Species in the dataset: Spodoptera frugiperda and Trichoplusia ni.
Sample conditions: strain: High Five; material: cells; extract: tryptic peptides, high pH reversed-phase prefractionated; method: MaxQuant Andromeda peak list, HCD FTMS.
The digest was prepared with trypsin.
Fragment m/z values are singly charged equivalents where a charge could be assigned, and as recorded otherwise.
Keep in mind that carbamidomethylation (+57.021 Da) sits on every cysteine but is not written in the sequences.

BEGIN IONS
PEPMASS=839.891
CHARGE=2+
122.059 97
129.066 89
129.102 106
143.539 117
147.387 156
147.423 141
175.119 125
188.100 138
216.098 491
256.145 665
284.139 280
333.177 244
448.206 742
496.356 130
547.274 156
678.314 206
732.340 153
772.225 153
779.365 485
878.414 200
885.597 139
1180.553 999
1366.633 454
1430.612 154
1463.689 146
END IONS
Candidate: TNPWSNTVTMVN(deam)GEK
Match confidence: 0.99
Other candidates: none
Mods: deamidation on N12
Chemical formula: C71H111N19O26S
Matched intensity: 78%
Backbone bonds with an ion: 8 of 14
Precursor neutral mass: 1677.767 Da
Order not shown by the fragments: T1-N2, S5-V8, G13-K15
Peak labels: 129.10 y(1)-H2O; 188.10 a(2); 216.10 b(2); 256.15 internal PW-CO; 284.14 internal PW; 333.18 y(3); 448.21 y(4); 547.27 y(5); 678.31 y(6); 732.34 y(13)^2; 779.37 y(7); 1180.55 y(11); 1366.63 y(12); 1463.69 y(13)